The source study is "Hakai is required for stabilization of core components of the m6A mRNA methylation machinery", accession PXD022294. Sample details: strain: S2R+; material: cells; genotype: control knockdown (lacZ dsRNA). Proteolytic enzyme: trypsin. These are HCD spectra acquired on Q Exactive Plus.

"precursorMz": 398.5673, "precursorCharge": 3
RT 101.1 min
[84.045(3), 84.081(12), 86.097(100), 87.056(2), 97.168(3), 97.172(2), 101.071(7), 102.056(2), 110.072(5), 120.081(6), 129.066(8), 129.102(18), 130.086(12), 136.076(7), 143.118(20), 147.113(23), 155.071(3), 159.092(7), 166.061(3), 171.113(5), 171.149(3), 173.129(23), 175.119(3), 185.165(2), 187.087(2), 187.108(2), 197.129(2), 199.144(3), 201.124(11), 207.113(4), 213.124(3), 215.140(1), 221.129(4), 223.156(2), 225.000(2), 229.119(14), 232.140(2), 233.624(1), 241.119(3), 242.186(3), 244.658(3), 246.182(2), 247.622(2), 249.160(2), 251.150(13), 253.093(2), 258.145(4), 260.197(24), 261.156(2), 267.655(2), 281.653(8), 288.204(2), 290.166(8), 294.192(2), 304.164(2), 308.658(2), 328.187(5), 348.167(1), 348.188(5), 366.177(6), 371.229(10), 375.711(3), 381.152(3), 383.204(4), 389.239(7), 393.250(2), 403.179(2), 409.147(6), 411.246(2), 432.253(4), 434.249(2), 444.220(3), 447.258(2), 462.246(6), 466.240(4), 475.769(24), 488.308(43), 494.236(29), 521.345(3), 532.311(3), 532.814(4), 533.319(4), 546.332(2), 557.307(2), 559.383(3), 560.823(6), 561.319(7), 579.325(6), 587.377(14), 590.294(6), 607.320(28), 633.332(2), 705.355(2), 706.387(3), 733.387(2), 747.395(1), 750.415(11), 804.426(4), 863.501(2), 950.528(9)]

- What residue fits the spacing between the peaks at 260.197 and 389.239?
  Here the gap is 129.042, a match for glutamate (E) with its residue mass of 129.043.

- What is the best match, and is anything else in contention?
  LHDQLVVEIK
Match probability: 99%
Lower-ranked matches: none in contention

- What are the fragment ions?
  84.05 -> imm E-H2O, 84.08 -> imm K-NH3, 86.10 -> imm L/I, 101.07 -> imm Q, 102.06 -> imm E, 110.07 -> imm H, 129.10 -> y(1)-H2O, 130.09 -> y(1)-NH3, 147.11 -> y(1), 171.15 -> internal VV-CO, 199.14 -> internal VV, 201.12 -> internal VE-CO, 223.16 -> a(2), 229.12 -> internal VE, 242.19 -> y(2)-H2O, 244.66 -> y(4)++, 247.62 -> b(4)++, 251.15 -> b(2), 253.09 -> internal HD, 260.20 -> y(2), 294.19 -> y(5)++, 304.16 -> b(5)++, 328.19 -> internal VVE, 348.17 -> b(3)-H2O, 366.18 -> b(3), 371.23 -> y(3)-H2O, 381.15 -> internal HDQ, 389.24 -> y(3), 466.24 -> a(4), 488.31 -> y(4), 494.24 -> b(4), 579.33 -> a(5), 587.38 -> y(5), 590.29 -> b(5)-NH3, 607.32 -> b(5), 706.39 -> b(6)

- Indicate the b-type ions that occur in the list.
  b2, b3, b4, b5 and b6.

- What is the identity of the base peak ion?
  The identity of the m/z 86.097 peak is imm L/I: the immonium ion of leucine or isoleucine.

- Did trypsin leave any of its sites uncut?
  Zero.